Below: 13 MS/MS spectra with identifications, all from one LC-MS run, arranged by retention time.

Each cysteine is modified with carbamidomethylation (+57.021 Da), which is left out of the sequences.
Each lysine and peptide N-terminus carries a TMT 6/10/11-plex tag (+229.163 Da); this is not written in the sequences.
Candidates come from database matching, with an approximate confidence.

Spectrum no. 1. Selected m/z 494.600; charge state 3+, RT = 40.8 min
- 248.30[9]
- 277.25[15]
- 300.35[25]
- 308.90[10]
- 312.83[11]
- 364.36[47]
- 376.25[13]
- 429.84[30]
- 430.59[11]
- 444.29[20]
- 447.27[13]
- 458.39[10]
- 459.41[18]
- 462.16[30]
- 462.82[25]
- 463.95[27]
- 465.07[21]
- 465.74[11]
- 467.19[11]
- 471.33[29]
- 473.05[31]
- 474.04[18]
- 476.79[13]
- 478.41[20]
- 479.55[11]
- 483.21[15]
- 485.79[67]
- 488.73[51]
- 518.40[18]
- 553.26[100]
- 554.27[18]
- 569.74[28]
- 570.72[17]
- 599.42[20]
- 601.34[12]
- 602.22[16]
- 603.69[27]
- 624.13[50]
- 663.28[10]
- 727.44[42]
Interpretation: VAAQQMAPSHGR - 90%
Ions assigned:
277.25: y5²⁺
312.83: y6²⁺
364.36: b5²⁺
429.84: b6²⁺
465.74: b7²⁺
471.33: b3
488.73: prec-H2O³⁺
553.26: y5
554.27: y5+i
599.42: b4
727.44: b5

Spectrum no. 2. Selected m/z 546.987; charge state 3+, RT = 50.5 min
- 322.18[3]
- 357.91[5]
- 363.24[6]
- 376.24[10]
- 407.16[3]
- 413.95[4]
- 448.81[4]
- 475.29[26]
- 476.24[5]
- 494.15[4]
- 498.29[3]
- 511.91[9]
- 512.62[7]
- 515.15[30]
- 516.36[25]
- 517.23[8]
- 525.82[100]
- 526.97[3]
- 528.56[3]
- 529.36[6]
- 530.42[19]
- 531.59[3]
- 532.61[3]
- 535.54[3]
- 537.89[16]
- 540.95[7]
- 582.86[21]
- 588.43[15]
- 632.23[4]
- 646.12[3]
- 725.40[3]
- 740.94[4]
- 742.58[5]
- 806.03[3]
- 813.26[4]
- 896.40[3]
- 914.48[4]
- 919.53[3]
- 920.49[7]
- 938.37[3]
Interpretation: HM[+15.9949]EAVTHLVK - 99%
Ions assigned:
322.18: b3²⁺
363.24: y4²⁺
376.24: y1
407.16: b5²⁺
413.95: y5²⁺
475.29: y2
476.24: y2+i
525.82: b7²⁺
582.86: b8²⁺
588.43: y3
632.23: b9²⁺
725.40: y4
896.40: b6-H2O
914.48: b6

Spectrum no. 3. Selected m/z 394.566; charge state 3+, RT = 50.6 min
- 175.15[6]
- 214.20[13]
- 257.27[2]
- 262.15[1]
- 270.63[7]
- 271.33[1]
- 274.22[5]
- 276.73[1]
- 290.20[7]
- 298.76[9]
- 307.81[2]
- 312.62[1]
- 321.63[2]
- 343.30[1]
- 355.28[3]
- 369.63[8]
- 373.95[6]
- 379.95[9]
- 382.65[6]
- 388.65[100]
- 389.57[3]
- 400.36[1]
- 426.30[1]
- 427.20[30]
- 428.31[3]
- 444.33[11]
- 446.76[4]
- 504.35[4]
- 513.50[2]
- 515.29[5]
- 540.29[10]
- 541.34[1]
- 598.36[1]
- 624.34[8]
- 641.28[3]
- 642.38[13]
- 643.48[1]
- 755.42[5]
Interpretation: LTPTIHDR - 99%
Ions assigned:
175.15: y1
214.20: y3²⁺
270.63: y4²⁺
290.20: y2
343.30: b1
388.65: prec-H2O³⁺
427.20: y3
428.31: y3+i
444.33: b2
446.76: b6²⁺
504.35: b7²⁺
540.29: y4
641.28: y5
642.38: b4
643.48: b4+i
755.42: b5

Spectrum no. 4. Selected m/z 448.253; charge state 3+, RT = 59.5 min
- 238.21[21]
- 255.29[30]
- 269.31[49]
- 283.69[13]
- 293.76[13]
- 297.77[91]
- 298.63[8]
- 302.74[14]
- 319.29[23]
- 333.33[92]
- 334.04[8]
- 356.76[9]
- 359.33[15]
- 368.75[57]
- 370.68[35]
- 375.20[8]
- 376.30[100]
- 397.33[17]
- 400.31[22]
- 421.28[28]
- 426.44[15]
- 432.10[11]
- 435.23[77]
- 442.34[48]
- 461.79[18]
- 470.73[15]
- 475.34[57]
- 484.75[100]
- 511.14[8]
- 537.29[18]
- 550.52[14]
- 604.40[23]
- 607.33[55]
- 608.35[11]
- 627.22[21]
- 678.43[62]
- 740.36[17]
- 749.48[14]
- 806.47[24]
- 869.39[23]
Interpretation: IGHGAAGEVFR - 99%
Ions assigned:
269.31: b3²⁺
297.77: b4²⁺
333.33: b5²⁺
368.75: b6²⁺
375.20: y7²⁺
397.33: b7²⁺
400.31: b2
421.28: y3
442.34: prec-H2O³⁺
461.79: b8²⁺
537.29: b3
607.33: y5
608.35: y5+i
678.43: y6
749.48: y7
806.47: y8

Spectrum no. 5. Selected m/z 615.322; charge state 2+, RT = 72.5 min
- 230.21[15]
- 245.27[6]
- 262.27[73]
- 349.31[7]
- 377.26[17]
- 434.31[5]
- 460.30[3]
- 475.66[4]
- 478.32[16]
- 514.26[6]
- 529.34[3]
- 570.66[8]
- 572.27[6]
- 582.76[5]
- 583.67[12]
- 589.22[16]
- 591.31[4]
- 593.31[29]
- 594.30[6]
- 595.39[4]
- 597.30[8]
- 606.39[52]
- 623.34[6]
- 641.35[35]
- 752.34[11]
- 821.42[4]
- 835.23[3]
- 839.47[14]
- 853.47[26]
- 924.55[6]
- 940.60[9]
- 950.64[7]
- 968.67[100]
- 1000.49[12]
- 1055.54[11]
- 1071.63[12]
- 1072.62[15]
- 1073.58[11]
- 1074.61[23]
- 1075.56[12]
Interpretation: FTYPTESR - 99%
Ions assigned:
245.27: y2-NH3
262.27: y2
349.31: a1
377.26: b1
460.30: b2-H2O
478.32: b2
572.27: y5-NH3
589.22: y5
606.39: prec-H2O²⁺
623.34: b3-H2O
641.35: b3
752.34: y6
821.42: b5-H2O
839.47: b5
853.47: y7
950.64: b6-H2O
968.67: b6
1055.54: b7

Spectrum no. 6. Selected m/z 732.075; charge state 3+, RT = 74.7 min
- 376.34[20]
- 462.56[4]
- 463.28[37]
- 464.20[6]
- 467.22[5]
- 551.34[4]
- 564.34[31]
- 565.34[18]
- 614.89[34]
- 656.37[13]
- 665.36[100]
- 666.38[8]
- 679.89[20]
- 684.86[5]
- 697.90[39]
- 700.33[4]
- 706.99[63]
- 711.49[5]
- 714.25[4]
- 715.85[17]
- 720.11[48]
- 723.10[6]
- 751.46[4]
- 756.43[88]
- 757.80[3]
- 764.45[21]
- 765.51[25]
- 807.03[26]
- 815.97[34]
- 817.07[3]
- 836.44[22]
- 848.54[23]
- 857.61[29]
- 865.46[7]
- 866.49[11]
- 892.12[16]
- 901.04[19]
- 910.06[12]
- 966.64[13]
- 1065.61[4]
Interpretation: QPHDEPPVVTTVTTSK - 99%
Ions assigned:
376.34: y1
463.28: y2
464.20: y2+i
467.22: b6²⁺
564.34: y3
614.89: b9²⁺
656.37: b10-H2O²⁺
665.36: y4
666.38: y4+i
679.89: y11²⁺
706.99: b11-H2O²⁺
715.85: b11²⁺
756.43: b12-H2O²⁺
764.45: y5
765.51: b12²⁺
807.03: b13-H2O²⁺
815.97: b13²⁺
836.44: b5
848.54: y6-NH3
857.61: b14-H2O²⁺
865.46: y6
866.49: b14²⁺
901.04: b15-H2O²⁺
910.06: b15²⁺ or y15-H2O²⁺
966.64: y7
1065.61: y8

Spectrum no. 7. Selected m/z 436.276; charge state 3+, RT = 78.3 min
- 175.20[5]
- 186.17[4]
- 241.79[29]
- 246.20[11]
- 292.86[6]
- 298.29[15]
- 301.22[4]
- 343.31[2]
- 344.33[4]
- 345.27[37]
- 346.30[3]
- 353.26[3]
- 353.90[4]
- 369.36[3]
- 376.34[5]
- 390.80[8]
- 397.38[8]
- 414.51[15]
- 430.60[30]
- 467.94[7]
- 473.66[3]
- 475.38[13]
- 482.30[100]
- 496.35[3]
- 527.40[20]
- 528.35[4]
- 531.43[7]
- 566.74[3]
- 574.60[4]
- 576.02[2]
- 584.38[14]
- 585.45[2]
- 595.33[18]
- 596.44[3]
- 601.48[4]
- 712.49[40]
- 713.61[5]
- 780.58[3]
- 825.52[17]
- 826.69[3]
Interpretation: IALGQIHVAR - 99%
Ions assigned:
175.20: y1
241.79: y4²⁺
246.20: y2
298.29: y5²⁺
343.31: b1
345.27: y3
390.80: y7²⁺
414.51: b2
430.60: prec-H2O³⁺
482.30: y4
527.40: b3
528.35: b3+i
531.43: b8²⁺
584.38: b4
585.45: b4+i
595.33: y5
596.44: y5+i
712.49: b5
713.61: b5+i
780.58: y7
825.52: b6
826.69: b6+i

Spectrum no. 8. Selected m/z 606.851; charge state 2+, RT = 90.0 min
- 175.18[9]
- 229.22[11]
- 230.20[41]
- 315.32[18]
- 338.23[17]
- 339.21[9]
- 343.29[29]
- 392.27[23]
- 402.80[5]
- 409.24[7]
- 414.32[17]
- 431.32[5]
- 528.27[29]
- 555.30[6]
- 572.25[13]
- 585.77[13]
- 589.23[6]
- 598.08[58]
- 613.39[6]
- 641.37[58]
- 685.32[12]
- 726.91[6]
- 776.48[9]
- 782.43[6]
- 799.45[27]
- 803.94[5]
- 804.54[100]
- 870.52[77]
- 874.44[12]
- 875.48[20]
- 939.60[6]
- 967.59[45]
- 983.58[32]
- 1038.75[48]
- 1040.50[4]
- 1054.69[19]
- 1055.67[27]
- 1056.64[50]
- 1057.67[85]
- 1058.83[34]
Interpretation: LANLYYAR - 99%
Ions assigned:
175.18: y1
229.22: y2-NH3
315.32: a1
343.29: b1
392.27: y3-NH3
409.24: y3
414.32: b2
528.27: b3
555.30: y4-NH3
572.25: y4
598.08: prec-H2O²⁺
613.39: a4
641.37: b4
685.32: y5
776.48: a5
782.43: y6-NH3
799.45: y6
804.54: b5
870.52: y7
939.60: a6
967.59: b6
1038.75: b7

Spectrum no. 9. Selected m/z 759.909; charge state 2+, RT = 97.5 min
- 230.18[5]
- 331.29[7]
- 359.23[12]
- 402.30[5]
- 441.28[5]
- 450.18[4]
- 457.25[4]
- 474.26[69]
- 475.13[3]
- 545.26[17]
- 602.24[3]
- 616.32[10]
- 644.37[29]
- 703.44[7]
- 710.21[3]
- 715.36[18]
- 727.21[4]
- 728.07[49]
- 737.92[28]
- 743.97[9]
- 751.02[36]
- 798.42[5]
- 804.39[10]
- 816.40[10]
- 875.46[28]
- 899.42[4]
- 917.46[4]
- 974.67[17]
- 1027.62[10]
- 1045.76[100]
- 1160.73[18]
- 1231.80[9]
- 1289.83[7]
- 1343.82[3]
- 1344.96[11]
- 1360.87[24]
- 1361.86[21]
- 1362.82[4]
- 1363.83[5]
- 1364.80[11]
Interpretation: EDAVATTQWLR - 99%
Ions assigned:
331.29: a1
359.23: b1
474.26: y3 or b2
545.26: b3
602.24: y4
616.32: a4
644.37: b4
703.44: y5
715.36: b5
751.02: prec-H2O²⁺
798.42: b6-H2O
804.39: y6
816.40: b6
875.46: y7
899.42: b7-H2O
917.46: b7
974.67: y8
1027.62: y9-H2O or b8-H2O
1045.76: y9
1160.73: y10
1231.80: b9

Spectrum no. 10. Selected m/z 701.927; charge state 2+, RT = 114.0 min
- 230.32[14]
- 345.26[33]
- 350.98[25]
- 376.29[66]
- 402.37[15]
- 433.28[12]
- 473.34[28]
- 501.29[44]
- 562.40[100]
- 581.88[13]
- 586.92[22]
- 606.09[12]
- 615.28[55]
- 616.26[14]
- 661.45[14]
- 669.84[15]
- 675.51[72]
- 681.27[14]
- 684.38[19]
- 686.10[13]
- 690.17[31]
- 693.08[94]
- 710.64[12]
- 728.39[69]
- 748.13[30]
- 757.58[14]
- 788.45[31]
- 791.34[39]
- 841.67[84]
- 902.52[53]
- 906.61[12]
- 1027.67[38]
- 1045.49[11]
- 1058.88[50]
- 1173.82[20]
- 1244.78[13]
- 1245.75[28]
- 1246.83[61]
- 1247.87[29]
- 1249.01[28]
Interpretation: DGVNILWK - 99%
Ions assigned:
345.26: b1
376.29: y1
402.37: b2
473.34: a3
501.29: b3
562.40: y2
615.28: b4
616.26: b4+i
675.51: y3
693.08: prec-H2O²⁺
728.39: b5
788.45: y4
841.67: b6
902.52: y5
1027.67: b7
1058.88: y7

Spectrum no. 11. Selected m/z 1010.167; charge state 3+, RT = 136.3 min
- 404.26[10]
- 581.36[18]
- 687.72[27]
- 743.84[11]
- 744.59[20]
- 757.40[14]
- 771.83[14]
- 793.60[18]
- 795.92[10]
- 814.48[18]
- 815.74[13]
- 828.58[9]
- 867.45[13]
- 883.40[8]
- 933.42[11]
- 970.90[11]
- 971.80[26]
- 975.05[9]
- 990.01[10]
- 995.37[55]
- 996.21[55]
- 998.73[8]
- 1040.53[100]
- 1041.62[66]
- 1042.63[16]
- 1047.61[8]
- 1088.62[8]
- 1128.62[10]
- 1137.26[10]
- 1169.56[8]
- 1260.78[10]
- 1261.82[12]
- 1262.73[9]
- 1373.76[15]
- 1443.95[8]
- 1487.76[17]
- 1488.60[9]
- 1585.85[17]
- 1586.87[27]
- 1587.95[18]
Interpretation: EPSTDLECVLLVM[+15.9949]QQPEGPADDALR - 90%
Ions assigned:
581.36: b8²⁺
757.40: y7
771.83: y14²⁺
793.60: b12²⁺
814.48: y8
828.58: y15²⁺
995.37: b15²⁺
1040.53: y10
1041.62: y10+i
1373.76: b10
1585.85: b12

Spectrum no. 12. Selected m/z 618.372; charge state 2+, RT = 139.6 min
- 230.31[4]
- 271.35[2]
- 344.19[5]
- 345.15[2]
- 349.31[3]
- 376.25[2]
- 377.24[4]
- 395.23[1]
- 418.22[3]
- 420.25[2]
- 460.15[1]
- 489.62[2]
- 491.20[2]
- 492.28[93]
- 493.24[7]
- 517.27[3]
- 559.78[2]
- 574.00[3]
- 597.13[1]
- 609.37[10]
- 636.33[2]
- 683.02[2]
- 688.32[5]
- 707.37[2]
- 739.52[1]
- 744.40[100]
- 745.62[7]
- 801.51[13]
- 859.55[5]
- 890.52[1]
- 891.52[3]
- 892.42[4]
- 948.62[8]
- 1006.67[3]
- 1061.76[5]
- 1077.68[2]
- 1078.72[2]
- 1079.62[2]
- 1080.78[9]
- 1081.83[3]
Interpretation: FDPVLFLR - 99%
Ions assigned:
349.31: a1
377.24: b1
418.22: y3-NH3
492.28: b2
493.24: b2+i
609.37: prec-H2O²⁺
688.32: b4
744.40: y6
801.51: b5
859.55: y7
948.62: b6
1061.76: b7

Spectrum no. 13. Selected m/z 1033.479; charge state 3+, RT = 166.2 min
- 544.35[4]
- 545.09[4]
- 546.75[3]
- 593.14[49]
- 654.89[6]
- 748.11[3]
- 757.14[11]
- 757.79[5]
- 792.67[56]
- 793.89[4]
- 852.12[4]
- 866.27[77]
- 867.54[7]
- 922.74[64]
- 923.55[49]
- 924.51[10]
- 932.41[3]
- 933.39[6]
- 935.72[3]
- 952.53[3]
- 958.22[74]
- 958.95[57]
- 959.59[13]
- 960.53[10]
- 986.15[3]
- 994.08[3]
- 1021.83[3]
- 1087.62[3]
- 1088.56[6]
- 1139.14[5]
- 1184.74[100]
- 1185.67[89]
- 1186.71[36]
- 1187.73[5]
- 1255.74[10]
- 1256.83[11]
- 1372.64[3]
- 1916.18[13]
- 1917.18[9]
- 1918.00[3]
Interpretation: QDPCAMCCFLAFLAPPPQEEFQGR - 90%
Ions assigned:
544.35: y9²⁺
546.75: b7²⁺
593.14: y10²⁺
757.14: b10²⁺
792.67: b11²⁺
866.27: b12²⁺
922.74: b13²⁺
932.41: b6
958.22: b14²⁺
1087.62: y9
1184.74: y10
1185.67: y10+i
1255.74: y11

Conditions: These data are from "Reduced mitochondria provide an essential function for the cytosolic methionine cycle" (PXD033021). Sampled organism(s): Paratrimastix pyriformis. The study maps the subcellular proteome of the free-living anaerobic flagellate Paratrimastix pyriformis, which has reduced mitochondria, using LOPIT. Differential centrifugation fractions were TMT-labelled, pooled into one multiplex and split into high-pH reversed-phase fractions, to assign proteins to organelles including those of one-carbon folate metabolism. The sample: material: cells; tmt channels: differential centrifugation subcellular fractions (LOPIT). Proteolysis was carried out with trypsin. Instrument = Orbitrap Fusion; fragmentation = CID. The fragment scans are low resolution (about ±0.5 m/z).